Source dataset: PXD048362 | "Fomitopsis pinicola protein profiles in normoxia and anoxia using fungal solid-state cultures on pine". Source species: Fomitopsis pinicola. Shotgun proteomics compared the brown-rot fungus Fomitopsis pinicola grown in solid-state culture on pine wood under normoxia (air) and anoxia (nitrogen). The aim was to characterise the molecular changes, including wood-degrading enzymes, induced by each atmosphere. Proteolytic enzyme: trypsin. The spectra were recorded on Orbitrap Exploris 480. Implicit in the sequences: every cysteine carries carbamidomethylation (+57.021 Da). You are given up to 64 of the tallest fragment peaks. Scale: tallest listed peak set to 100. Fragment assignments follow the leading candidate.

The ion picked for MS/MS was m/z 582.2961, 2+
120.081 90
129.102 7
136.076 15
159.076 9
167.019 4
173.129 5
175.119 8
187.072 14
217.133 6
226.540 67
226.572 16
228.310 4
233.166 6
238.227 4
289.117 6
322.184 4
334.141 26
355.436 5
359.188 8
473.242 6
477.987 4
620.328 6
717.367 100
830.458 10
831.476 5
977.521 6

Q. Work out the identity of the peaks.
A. [(120.08, "imm F"), (159.08, "a2+"), (175.12, "y1+"), (187.07, "b2+"), (334.14, "b3+"), (359.19, "y7++"), (473.24, "y5+"), (717.37, "y7+"), (830.46, "y8+"), (977.52, "y9+")]

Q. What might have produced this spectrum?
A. DAFLPFSGGPR
Match confidence: high